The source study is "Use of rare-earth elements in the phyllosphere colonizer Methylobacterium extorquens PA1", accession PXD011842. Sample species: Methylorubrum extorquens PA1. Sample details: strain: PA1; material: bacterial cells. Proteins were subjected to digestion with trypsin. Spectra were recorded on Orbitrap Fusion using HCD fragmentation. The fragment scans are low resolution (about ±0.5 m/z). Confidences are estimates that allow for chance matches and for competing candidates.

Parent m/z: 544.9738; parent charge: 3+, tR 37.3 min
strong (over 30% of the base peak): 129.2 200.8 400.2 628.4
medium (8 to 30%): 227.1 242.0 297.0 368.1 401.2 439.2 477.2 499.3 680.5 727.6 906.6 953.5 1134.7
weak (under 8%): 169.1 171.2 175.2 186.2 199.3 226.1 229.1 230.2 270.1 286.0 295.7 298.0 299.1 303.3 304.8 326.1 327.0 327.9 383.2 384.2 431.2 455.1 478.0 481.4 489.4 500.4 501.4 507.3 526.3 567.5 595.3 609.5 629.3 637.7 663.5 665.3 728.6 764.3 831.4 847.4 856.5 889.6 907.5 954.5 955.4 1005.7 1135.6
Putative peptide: LKPAQAAPEVEVPAGR [99%]
Mods: none | Formula: C72H121N21O22 | Monoisotopic mass: 1631.8995 Da | Precursor error: +0.0 ppm | Matched intensity: 62% | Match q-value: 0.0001 | Protein match: Uncharacterized protein (KEC54_22440, A0AAX3WF11) | Protein positions: 92-107 | Organism: Methylorubrum extorquens | Neutral mass: 1631.900 Da
Peak assignments: 175.2 (y1); 303.3 (y3); 400.2 (y4); 200.8 (y4 2+); 499.3 (y5); 628.4 (y6); 727.6 (y7); 856.5 (y8); 953.5 (y9); 477.2 (y9 2+); 609.5 (b6); 680.5 (b7); 906.6 (b9); 1005.7 (b10); 1134.7 (b11); 383.2 (y4-NH3); 663.5 (b7-NH3); 889.6 (b9-NH3); 401.2 (y4 iso1); 500.4 (y5 iso1); 629.3 (y6 iso1); 728.6 (y7 iso1); 907.5 (b9 iso1); 954.5 (y9 iso1); 1135.6 (b11 iso1)